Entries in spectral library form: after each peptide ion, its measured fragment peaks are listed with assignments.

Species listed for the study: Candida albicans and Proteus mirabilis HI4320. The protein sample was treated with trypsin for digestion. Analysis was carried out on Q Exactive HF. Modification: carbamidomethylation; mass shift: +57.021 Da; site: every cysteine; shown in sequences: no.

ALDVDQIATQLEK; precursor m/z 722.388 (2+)
120.081 15
129.102 22 y1-H2O+
130.086 15 y1-NH3+
136.075 19
147.112 24 y1+
157.133 100 a2+
159.091 27
169.097 12
175.119 16
183.149 16
185.128 62 b2+
185.165 17
186.124 15
187.107 36 internal-DV-CO
199.181 10
201.123 14 internal-LD-CO
211.144 13
213.159 15
214.118 16
215.102 20 internal-DV
215.833 11
229.118 25 internal-LD
230.114 17 internal-TQ
244.093 29 internal-DQ
258.145 15 y2-H2O+
276.155 12 y2+
283.139 10
300.155 88 b3+
301.153 15
302.818 21
343.157 10
389.237 21 y3+
500.270 14 y4-NH3+
517.297 12 y4+
618.343 22 y5+
689.380 40 y6+
802.466 18 y7+
918.462 15
964.478 16
1045.543 21 y9+
Est. probability: 99%

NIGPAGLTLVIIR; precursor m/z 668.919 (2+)
120.081 22
124.780 6
127.087 15 internal-GP-CO
133.977 6
141.102 29 internal-PA-CO
151.456 6
155.082 22 internal-GP
155.117 28
157.097 7
169.097 10 internal-PA
175.119 31 y1+
181.097 7
183.113 20
197.735 6
200.139 100 a2+
211.108 19 b2-NH3+
215.140 6 internal-LT
226.119 32 internal-GPA
228.134 35 b2+
283.140 10 internal-GPAG
288.204 9 y2+
302.794 16
339.203 8 internal-IGPA
368.231 12
401.289 9 y3+
437.917 6
484.306 7
500.359 12 y4+
613.438 23 y5+
714.488 49 y6+
827.571 12 y7+
884.596 44 y8+
955.630 29 y9+
1052.687 34 y10+
1109.703 68 y11+
Est. probability: 99%

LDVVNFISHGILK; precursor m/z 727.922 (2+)
120.081 100 imm F
129.102 27 y1-H2O+
130.086 17 y1-NH3+
136.075 22
147.113 33 y1+
169.098 10
171.149 19
175.119 14
183.113 20
187.107 17 internal-DV-CO
199.180 22 internal-IL-CO
201.123 31 a2+
214.119 13 internal-VN
215.103 11 internal-DV
227.175 22 internal-IL
229.118 87 b2+
234.124 15
260.197 16 y2+
267.149 55
282.120 16 internal-SHG
295.144 29
308.171 11 internal-HGI
315.203 62
328.187 48 b3+
343.208 51
395.203 29 internal-ISHG
421.258 14 internal-HGIL
430.231 13
430.303 27 y4+
508.289 28
567.363 23 y5+
654.393 38 y6+
656.316 13
749.347 14
755.385 10
767.471 23 y7+
769.402 21
914.548 19 y8+
923.541 14
1028.592 27 y9+
Est. probability: 99%

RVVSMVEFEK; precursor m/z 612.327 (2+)
120.081 90 imm F
129.102 49 y1-H2O+
130.086 47 y1-NH3+
136.076 6
147.113 49 y1+
169.134 5
173.128 15
175.119 9
197.129 5
201.123 20 internal-VE-CO
211.155 7
229.118 5 internal-VE
239.151 4 b2-NH3+
240.134 14
249.123 15 internal-EF-CO
258.145 37 y2-H2O+
267.111 5
276.155 15 y2+
277.118 9 internal-EF
423.223 16 y3+
442.277 8 b4+
534.255 5 y4-H2O+
545.322 11 a5+
552.266 5 y4+
556.292 6 b5-NH3+
573.318 41 b5+
627.366 4
644.390 24 a6+
655.358 5 b6-NH3+
672.386 38 b6+
756.405 5
757.423 4
773.434 34 a7+
784.403 12 b7-NH3+
801.428 100 b7+
822.403 5
920.505 24 a8+
948.495 18 b8+
1049.543 25 a9+
1077.541 12 b9+
Est. probability: 99%

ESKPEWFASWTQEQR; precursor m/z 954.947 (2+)
120.081 4 imm F
129.102 100
136.075 3
159.092 9 imm W
175.119 11 y1+
198.124 5 internal-SK-H2O
199.108 10 internal-PE-CO
216.134 15 internal-SK
227.102 26 internal-PE
227.126 2
286.150 2 y2-NH3+
302.826 6
303.177 14 y2+
309.155 6
317.106 6
327.165 4 b3-H2O+
334.156 2 internal-WF
388.183 4
413.181 16 internal-PEW
416.179 4
416.297 3
432.220 3 y3+
532.255 4
543.257 2 y4-NH3+
553.261 2 b5-H2O+
560.260 8
631.287 2 internal-PEWFA
661.328 9 y5+
742.419 17
847.409 9 y6+
934.439 18 y7+
1005.472 26 y8+
1091.537 3
1152.540 21 y9+
1219.599 2
1338.615 14 y10+
1340.605 3
1467.655 5 y11+
1468.637 4
1564.719 32 y12+
Est. probability: 99%